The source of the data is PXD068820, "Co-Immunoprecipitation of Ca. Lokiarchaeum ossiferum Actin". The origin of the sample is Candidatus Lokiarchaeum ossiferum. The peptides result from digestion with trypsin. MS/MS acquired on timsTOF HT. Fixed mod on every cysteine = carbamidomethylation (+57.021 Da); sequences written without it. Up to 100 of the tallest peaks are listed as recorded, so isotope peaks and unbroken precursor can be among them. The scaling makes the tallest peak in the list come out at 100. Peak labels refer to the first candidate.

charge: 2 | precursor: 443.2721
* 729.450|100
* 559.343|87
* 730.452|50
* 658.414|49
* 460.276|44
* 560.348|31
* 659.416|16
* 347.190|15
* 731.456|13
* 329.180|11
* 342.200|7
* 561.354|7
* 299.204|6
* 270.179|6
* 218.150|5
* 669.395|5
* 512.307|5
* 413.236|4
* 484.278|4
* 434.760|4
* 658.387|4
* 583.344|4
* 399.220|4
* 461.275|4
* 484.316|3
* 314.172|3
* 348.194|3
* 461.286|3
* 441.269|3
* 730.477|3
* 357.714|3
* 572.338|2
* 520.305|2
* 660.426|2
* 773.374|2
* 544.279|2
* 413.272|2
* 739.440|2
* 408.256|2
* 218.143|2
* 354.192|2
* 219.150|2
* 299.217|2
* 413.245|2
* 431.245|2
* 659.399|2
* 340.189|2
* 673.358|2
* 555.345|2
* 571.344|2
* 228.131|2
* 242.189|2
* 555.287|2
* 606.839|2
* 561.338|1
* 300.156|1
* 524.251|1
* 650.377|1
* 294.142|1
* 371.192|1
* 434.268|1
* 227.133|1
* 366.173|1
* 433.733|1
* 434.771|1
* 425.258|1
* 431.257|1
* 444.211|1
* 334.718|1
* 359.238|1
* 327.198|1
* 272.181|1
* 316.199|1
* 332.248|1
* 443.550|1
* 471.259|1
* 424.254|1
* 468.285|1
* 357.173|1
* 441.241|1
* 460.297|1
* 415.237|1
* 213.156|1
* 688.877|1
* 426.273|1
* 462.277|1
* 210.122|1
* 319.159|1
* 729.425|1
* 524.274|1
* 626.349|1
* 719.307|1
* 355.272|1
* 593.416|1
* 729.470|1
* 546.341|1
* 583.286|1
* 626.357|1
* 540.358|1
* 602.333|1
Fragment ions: 218.150 y(2) +AK, 347.190 y(3) +E, 460.276 y(4) +I, 559.343 y(5) +V, 658.414 y(6) +V, 729.450 y(7) +A, 228.131 b(3) +GVA, 327.198 b(4) +V, 426.273 b(5) +V, 739.440 b(8) +IEA, 329.180 y(3)-H2O, 210.122 b(3)-H2O, 408.256 b(5)-H2O, 650.377 b(7)-H2O, 434.268 p-H2O^2, 434.760 p-NH3^2, 270.179 int(VAV), 314.172 int(IEA), 342.200 int(VIE), 413.236 int(VIEA), 441.269 int(VVIE), 348.194 y(3) M+1, 434.771 p-H2O^2 M+1, 461.275 y(4) M+1, 462.277 y(4) M+2, 560.348 y(5) M+1, 561.354 y(5) M+2, 659.416 y(6) M+1, 730.452 y(7) M+1, 731.456 y(7) M+2
Candidate: GVAVVIEAK
Assignment confidence: very strong
Mods: none | Error: -3.9 ppm | Intensity explained: 79% | Backbone bonds with an ion: 7 of 8 | Precursor neutral mass: 884.530 Da | Stretches of unproven order: G1-V2